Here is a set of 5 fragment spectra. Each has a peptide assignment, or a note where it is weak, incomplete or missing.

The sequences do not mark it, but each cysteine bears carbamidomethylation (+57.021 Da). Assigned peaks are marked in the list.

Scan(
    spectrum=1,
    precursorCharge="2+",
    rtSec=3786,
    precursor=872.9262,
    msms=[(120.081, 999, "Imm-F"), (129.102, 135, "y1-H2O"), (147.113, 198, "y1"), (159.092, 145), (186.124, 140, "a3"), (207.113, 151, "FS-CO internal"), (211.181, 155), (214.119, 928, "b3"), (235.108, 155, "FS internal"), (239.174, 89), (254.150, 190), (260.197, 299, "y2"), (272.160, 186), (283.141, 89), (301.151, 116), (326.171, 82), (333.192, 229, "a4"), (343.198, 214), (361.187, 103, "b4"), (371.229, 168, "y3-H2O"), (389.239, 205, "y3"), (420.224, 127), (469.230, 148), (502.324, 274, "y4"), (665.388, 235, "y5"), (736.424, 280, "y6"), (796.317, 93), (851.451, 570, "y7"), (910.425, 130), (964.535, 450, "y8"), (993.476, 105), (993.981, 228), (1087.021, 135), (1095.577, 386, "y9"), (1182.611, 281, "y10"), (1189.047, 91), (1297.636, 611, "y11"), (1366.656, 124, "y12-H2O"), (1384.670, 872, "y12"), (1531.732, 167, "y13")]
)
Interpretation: GGVFSN[Deamidated]SMIDAYIELK [99%]
Mass error: -0.6 ppm | Bond coverage: 13 of 15 | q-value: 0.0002 | Residues the ladder does not order: G1-V3

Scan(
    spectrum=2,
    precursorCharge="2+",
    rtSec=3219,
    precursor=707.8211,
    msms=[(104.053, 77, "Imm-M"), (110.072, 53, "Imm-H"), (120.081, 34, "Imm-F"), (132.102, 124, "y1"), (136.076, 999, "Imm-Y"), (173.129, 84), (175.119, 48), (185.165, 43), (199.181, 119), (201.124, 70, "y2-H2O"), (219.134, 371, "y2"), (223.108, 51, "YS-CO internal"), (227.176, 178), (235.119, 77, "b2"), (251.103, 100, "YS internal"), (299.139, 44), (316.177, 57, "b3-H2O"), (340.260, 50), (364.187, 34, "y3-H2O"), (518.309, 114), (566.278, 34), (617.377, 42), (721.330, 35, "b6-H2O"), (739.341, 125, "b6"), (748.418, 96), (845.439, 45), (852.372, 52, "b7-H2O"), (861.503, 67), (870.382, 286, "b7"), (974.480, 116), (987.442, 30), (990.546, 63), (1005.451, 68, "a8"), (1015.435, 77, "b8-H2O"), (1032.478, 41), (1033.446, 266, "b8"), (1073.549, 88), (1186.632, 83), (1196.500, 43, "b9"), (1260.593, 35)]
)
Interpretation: HPVEFEMYYSL [99%]
Mass error: +0.1 ppm | Bond coverage: 6 of 10 | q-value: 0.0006 | Residues the ladder does not order: H1-P2, V3-E6

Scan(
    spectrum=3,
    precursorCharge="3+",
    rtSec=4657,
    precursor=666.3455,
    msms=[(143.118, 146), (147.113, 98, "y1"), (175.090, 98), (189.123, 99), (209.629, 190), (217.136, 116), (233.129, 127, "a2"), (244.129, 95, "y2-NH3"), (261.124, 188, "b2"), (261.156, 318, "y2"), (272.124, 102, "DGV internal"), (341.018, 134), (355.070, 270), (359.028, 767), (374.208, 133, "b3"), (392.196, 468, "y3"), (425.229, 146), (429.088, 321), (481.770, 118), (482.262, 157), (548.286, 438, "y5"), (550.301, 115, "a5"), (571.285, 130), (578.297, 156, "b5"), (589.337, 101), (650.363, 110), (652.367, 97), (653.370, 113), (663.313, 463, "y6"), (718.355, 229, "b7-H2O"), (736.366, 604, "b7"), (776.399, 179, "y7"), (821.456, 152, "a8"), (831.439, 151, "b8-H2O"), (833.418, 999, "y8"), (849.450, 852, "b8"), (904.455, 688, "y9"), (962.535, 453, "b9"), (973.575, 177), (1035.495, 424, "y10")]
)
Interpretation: PYLGFSALLMAGLDGVMNK [99%]
Mass error: -0.8 ppm | Bond coverage: 14 of 18 | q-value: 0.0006 | Residues the ladder does not order: P1-Y2, G4-F5, S6-A7, G15-V16

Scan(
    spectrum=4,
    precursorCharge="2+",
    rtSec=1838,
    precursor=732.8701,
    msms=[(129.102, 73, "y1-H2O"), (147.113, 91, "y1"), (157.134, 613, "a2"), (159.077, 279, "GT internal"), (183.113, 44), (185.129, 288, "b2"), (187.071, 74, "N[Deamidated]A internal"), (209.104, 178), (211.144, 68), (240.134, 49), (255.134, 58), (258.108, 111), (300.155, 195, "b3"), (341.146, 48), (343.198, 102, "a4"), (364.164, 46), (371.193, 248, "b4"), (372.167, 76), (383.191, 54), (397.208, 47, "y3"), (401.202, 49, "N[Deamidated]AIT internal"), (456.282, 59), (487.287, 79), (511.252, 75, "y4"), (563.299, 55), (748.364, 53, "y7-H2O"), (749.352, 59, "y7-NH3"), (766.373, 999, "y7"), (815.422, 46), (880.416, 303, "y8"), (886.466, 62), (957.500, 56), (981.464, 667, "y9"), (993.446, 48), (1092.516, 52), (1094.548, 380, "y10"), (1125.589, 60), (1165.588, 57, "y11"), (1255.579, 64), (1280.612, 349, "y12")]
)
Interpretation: ALN[Deamidated]AITNPGTNSYK [99%]
Mass error: +0.0 ppm | Bond coverage: 9 of 13 | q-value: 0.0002 | Residues the ladder does not order: A1-L2, P8-T10, S12-Y13

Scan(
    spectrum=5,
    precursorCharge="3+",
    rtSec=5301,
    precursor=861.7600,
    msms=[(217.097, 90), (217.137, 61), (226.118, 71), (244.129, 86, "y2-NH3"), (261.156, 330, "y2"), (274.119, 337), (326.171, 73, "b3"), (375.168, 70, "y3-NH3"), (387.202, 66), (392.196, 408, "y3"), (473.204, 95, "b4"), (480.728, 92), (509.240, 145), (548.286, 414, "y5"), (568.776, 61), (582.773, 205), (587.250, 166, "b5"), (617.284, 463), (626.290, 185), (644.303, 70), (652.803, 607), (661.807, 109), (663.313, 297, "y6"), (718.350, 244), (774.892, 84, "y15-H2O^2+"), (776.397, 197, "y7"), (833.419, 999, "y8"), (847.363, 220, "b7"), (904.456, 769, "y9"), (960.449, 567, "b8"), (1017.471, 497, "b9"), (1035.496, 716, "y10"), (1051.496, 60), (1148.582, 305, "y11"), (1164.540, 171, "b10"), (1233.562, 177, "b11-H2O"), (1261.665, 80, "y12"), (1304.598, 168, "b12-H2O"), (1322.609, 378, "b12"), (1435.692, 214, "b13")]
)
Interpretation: PDLM[Oxidation]NPYLGFSALLMAGLDGVMNK [45%]; else DPLM[Oxidation]NPYLGFSALLMAGLDGVMNK [30%]; else another sequence or form [25%]

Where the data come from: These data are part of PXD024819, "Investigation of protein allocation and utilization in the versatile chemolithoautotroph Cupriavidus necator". The sample derives from Cupriavidus necator H16. The study asks how the chemolithoautotroph Cupriavidus necator H16 allocates its proteome across growth conditions. Cells were grown in chemostats limited by fructose, formate, succinate or ammonium, with the dilution (growth) rate raised stepwise from 0.05 to 0.25 per hour. Steady-state proteomes were quantified label-free and used to constrain a resource balance analysis model. Enzyme used for proteolysis: trypsin. Mass spectrometer Q Exactive HF, fragmentation HCD.